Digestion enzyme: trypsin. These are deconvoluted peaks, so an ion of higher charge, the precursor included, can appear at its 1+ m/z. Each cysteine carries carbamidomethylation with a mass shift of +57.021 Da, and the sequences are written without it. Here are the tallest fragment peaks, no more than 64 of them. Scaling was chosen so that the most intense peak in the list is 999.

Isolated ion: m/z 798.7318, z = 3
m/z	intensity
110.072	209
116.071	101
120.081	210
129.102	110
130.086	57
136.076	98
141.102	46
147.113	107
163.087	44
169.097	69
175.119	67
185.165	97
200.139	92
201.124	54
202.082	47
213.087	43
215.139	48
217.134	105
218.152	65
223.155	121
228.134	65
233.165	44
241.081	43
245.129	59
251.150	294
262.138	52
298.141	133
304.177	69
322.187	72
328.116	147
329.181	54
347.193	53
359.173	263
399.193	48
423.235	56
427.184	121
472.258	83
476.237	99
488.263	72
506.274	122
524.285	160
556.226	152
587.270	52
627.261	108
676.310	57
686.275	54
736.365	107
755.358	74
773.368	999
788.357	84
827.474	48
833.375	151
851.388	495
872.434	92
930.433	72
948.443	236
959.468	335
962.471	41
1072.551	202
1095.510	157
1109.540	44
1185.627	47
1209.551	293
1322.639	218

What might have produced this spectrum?
- HLATTPDDPFNLLSVPAEEEAK - 0.99

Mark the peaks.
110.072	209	Imm-H
116.071	101	unknown
120.081	210	Imm-F
129.102	110	y1-H2O
130.086	57	y1-NH3
136.076	98	unknown
141.102	46	internal PA-CO
147.113	107	y1
163.087	44	unknown
169.097	69	internal PA
175.119	67	unknown
185.165	97	unknown
200.139	92	y2-H2O
201.124	54	y2-NH3
202.082	47	unknown
213.087	43	internal PD
215.139	48	unknown
217.134	105	internal PF-CO
218.152	65	y2
223.155	121	a2
228.134	65	internal NL
233.165	44	unknown
241.081	43	unknown
245.129	59	internal PF
251.150	294	b2
262.138	52	unknown
298.141	133	internal PAE
304.177	69	b3-H2O
322.187	72	b3
328.116	147	internal PDD
329.181	54	y3-H2O
347.193	53	y3
359.173	263	internal PFN
399.193	48	unknown
423.235	56	b4
427.184	121	internal PAEE
472.258	83	internal PFNL
476.237	99	y4
488.263	72	unknown
506.274	122	b5-H2O
524.285	160	b5
556.226	152	internal PAEEE
587.270	52	y5-H2O
627.261	108	internal PAEEEA
676.310	57	y6
686.275	54	internal PDDPFN
736.365	107	b7
755.358	74	y7-H2O
773.368	999	y7
788.357	84	unknown
827.474	48	unknown
833.375	151	b8-H2O
851.388	495	b8
872.434	92	y8
930.433	72	b9-H2O
948.443	236	b9
959.468	335	y9
962.471	41	unknown
1072.551	202	y10
1095.510	157	b10
1109.540	44	unknown
1185.627	47	y11
1209.551	293	b11
1322.639	218	b12

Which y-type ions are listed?
y1, y2, y3, y4, y6, y7, y8, y9, y10 and y11.

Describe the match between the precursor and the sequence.
The m/z calculates to 798.7323, so the error is -0.6 ppm.

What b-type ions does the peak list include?
b2, b3, b4, b5, b7, b8, b9, b10, b11 and b12.